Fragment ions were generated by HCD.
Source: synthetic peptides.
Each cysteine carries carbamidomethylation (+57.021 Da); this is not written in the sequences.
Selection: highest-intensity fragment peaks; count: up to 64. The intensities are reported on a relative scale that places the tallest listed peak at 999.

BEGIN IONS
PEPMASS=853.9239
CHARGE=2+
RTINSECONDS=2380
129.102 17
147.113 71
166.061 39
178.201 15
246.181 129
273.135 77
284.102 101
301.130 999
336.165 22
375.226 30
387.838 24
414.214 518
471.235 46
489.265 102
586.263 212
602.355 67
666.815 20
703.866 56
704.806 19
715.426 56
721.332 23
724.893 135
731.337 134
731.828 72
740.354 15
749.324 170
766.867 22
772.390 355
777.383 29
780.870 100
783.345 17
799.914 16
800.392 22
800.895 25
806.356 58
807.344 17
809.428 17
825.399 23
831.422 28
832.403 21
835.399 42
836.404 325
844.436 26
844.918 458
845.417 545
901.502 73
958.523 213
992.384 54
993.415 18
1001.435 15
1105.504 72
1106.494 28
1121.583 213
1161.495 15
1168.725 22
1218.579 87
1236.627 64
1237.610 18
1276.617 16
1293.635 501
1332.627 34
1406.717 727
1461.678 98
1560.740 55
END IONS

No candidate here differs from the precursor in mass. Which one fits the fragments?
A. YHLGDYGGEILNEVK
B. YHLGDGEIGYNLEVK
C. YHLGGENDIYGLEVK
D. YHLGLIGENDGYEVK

(A)
Ion matches (b and y): 28 for A, 21 for B, 17 for C and 17 for D.

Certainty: 99%
Peak annotations: y1 = 147.113, y2 = 246.181, y3 = 375.226, y4 = 489.265, y5 = 602.355, y6 = 715.426, y8 = 901.502, y9 = 958.523, y10 = 1121.583, y11 = 1236.627, y12 = 1293.635, y13 = 1406.717, y13++ = 703.866, y14++ = 772.390, b2 = 301.130, b3 = 414.214, b4 = 471.235, b5 = 586.263, b6 = 749.324, b7 = 806.356, b10 = 1105.504, b11 = 1218.579, b12 = 1332.627, b12++ = 666.815, b13 = 1461.678, b13++ = 731.337, b14 = 1560.740, b14++ = 780.870, y1-H2O = 129.102, y12-NH3 = 1276.617, a2 = 273.135, a6 = 721.332, precursor-H2O++ = 844.918, precursor-NH3++ = 845.417